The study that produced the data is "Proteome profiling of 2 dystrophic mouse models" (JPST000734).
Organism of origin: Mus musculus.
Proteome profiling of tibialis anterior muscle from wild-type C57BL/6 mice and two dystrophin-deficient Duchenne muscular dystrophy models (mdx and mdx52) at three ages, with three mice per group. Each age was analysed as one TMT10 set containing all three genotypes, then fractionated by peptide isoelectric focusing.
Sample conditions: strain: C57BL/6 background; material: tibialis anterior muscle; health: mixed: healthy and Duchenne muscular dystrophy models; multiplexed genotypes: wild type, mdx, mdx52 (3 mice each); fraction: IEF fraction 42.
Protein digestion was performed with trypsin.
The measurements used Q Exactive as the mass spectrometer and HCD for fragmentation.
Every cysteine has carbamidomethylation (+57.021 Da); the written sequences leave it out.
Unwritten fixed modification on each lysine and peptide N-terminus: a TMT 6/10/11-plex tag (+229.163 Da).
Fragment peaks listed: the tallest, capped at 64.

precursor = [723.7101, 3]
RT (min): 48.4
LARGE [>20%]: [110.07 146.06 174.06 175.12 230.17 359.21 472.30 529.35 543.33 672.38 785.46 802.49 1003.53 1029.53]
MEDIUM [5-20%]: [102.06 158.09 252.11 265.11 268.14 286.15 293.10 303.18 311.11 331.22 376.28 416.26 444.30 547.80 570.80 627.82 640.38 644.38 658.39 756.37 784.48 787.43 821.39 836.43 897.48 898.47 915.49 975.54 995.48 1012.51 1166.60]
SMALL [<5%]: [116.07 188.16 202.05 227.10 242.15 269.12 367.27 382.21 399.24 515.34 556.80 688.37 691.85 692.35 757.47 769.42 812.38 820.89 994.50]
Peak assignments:
175.12  y1
303.18  y2
416.26  y3
529.35  y4
658.39  y5
787.43  y6
915.49  y7
1029.53  y8
1166.60  y9
359.21  b1
472.30  b2
543.33  b3
672.38  b4
785.46  b5
1003.53  b6
570.80  b7(2+)
627.82  b8(2+)
691.85  b9(2+)
756.37  b10(2+)
820.89  b11(2+)
158.09  y1-17
286.15  y2-17
399.24  y3-17
640.38  y5-18
769.42  y6-18
897.48  y7-18
898.47  y7-17
1012.51  y8-17
812.38  b11-17(2+)
331.22  a1
444.30  a2
515.34  a3
644.38  a4
757.47  a5
975.54  a6
242.15  internal-LQ
252.11  internal-HN
102.06  immonium E
110.07  immonium H
230.17  whole tag
692.35  b9(2+) isotope
821.39  b11(2+) isotope
Interpretation: ELAELW[Dioxidation]HNQEELLQR
ID confidence: 90%
Chemical formula: C92[13C]4H150N25[15N]O31
Mass error: +0.9 ppm
Intensity explained: 78%
Cleavages seen: 14 of 14
Protein match: Enhancer of mRNA-decapping protein 4 (Edc4, Q3UJB9)
Location: 965-979
Protein's organism: Mus musculus
Precursor neutral mass: 2168.108 Da